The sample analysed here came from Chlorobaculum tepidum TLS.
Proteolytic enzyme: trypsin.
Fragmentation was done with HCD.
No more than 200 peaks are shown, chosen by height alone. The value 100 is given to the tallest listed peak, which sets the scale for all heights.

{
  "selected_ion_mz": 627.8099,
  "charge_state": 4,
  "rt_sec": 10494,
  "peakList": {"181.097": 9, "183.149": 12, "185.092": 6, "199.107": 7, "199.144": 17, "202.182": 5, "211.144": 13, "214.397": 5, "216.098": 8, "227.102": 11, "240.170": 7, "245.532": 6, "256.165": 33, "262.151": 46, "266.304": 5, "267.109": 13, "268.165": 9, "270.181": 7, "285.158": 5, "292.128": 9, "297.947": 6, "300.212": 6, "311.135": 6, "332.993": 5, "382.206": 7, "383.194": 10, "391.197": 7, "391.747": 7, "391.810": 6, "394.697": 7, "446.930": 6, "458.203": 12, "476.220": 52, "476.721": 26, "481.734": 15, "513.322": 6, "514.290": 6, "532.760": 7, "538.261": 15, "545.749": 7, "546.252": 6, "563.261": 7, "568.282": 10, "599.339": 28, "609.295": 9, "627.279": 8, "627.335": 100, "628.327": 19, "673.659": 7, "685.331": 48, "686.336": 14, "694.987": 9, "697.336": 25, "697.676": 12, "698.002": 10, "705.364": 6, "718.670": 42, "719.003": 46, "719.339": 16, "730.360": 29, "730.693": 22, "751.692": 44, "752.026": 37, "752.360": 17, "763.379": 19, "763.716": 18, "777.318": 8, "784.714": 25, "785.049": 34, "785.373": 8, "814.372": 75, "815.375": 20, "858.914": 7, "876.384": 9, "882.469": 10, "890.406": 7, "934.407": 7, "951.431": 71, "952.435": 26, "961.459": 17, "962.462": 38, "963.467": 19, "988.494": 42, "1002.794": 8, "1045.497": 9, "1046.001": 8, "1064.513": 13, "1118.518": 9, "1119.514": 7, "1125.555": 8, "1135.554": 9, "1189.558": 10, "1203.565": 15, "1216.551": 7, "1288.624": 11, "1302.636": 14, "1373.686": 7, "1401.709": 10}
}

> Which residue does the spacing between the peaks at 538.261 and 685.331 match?
The two peaks differ by 147.070; this matches phenylalanine (F), residue mass 147.068.

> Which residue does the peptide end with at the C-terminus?
That is arginine (R).

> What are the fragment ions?
y_2 +SR (262.15), y_3 +E (391.20), y_4 +F (538.26), y_5 +F (685.33), y_6 +E (814.37), y_7 +H (951.43), y_7²⁺ (476.22), y_8 +I (1064.51), y_8²⁺ (532.76), y_9 +A (1135.55), y_9²⁺ (568.28), y_17³⁺ (694.99), y_18³⁺ +A (718.67), y_19³⁺ +V (751.69), y_20³⁺ +V (784.71), b_3 +GVV (256.17), y_7-NH3 (934.41), y_9-NH3 (1118.52), int VV (199.14), int HE (267.11), int VVA (270.18), y_7²⁺ iso1 (476.72), y_5 iso1 (686.34), y_18³⁺ iso1 (719.00), y_18³⁺ iso2 (719.34), y_19³⁺ iso1 (752.03), y_19³⁺ iso2 (752.36), y_20³⁺ iso1 (785.05), y_6 iso1 (815.38), y_7 iso1 (952.44), y_9-NH3 iso1 (1119.51)

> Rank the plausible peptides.
GVVVAM[+15.9949]SRDEALEAIHEFFESR, 99%

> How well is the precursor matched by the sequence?
Error -0.4 ppm vs. calculated m/z 627.8101.

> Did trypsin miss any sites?
Yes; the enzyme missed 1, after R8.

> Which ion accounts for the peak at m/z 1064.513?
At m/z 1064.513: y_8, corresponding to the last 8 residues (IHEFFESR), charge 1+.